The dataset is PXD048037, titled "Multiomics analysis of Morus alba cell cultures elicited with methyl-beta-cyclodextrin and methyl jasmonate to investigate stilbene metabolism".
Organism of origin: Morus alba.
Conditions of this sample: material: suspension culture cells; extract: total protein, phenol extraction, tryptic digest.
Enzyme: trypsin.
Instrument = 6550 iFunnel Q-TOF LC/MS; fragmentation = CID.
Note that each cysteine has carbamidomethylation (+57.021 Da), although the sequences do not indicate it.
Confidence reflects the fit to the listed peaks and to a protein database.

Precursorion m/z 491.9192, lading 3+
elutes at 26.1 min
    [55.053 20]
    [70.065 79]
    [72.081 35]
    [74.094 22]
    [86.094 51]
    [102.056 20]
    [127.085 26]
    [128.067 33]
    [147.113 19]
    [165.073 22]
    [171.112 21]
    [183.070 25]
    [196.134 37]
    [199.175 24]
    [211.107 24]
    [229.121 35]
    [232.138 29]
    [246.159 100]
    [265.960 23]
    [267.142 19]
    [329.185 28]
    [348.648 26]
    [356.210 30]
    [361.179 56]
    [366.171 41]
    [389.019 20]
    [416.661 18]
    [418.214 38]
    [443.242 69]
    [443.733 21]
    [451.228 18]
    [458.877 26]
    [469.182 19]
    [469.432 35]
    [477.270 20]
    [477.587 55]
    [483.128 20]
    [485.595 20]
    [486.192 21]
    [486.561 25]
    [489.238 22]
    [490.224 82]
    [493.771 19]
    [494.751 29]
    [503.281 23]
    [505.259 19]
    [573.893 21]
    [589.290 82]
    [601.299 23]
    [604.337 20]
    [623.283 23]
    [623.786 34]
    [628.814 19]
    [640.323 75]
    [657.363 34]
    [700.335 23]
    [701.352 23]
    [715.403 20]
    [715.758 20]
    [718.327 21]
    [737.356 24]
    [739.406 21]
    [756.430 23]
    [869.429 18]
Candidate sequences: {"KEEVK[Carbamyl]VEVEEGR": "65%", "K[Carbamyl]EEVKVEVEEGR": "20%", "something unlisted": "15%"}
Neutral mass: 1472.736 Da
Ions assigned (first sequence):
    [55.053 20] "?"
    [70.065 79] "?"
    [72.081 35] "Imm-V"
    [74.094 22] "?"
    [86.094 51] "?"
    [102.056 20] "Imm-E"
    [127.085 26] "?"
    [128.067 33] "?"
    [147.113 19] "?"
    [165.073 22] "?"
    [171.112 21] "?"
    [183.070 25] "?"
    [196.134 37] "?"
    [199.175 24] "?"
    [211.107 24] "?"
    [229.121 35] "?"
    [232.138 29] "y2"
    [246.159 100] "?"
    [265.960 23] "?"
    [267.142 19] "?"
    [329.185 28] "b5 2+"
    [348.648 26] "?"
    [356.210 30] "?"
    [361.179 56] "y3"
    [366.171 41] "?"
    [389.019 20] "?"
    [416.661 18] "?"
    [418.214 38] "?"
    [443.242 69] "b7 2+"
    [443.733 21] "?"
    [451.228 18] "?"
    [458.877 26] "?"
    [469.182 19] "?"
    [469.432 35] "?"
    [477.270 20] "?"
    [477.587 55] "?"
    [483.128 20] "?"
    [485.595 20] "?"
    [486.192 21] "?"
    [486.561 25] "?"
    [489.238 22] "?"
    [490.224 82] "y4"
    [493.771 19] "?"
    [494.751 29] "y8 2+"
    [503.281 23] "?"
    [505.259 19] "?"
    [573.893 21] "?"
    [589.290 82] "y5"
    [601.299 23] "?"
    [604.337 20] "?"
    [623.283 23] "?"
    [623.786 34] "?"
    [628.814 19] "?"
    [640.323 75] "b5-NH3"
    [657.363 34] "b5"
    [700.335 23] "y6-H2O"
    [701.352 23] "?"
    [715.403 20] "?"
    [715.758 20] "?"
    [718.327 21] "y6"
    [737.356 24] "?"
    [739.406 21] "b6-NH3"
    [756.430 23] "b6"
    [869.429 18] "?"